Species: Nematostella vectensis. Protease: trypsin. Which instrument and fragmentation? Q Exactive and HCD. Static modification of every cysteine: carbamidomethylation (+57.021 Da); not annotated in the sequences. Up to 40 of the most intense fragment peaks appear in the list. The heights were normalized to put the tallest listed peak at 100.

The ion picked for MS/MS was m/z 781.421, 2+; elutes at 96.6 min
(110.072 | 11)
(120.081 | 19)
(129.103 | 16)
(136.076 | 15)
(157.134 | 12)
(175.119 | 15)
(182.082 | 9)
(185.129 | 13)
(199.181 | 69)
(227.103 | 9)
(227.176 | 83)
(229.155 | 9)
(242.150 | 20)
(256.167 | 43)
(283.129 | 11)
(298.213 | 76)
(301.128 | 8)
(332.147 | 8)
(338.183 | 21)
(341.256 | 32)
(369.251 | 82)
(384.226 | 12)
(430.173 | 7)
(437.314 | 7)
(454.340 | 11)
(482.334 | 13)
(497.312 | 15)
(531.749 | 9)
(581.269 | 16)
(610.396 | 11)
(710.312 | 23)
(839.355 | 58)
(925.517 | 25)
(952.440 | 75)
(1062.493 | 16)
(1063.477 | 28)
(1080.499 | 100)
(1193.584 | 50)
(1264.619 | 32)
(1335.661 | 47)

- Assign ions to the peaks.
  y1 +R at 175.119, y2 +Y at 338.183, y4 +NE at 581.269, y5 +E at 710.312, y6 +E at 839.355, y7 +L at 952.440, y8 +Q at 1080.499, y9 +I at 1193.584, y10 +A at 1264.619, y11 +A at 1335.661, b2 +LL at 227.176, b3 +A at 298.213, b4 +A at 369.251, b5 +I at 482.334, b6 +Q at 610.396, y8-H2O at 1062.493, y8-NH3 at 1063.477, y8-H2O++ at 531.749, a2 at 199.181, a4 at 341.256, a5 at 454.340, int. LA-CO at 157.134, int. LA at 185.129, int. IQ at 242.150, int. LAA at 256.167, int. AAIQ at 384.226, imm. Y at 136.076

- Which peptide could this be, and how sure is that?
  LLAAIQLEENEYR (0.99)

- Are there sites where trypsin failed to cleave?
  No missed cleavages.

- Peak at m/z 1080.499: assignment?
  You are looking at y8 at m/z 1080.499, which corresponds to the last 8 residues (QLEENEYR), charge 1+.

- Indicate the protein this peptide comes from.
  Myosin motor domain-containing protein (NEMVEDRAFT_v1g60683, A7RUF8), residues 27 to 39.

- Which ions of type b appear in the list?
  b2, b3, b4, b5 and b6.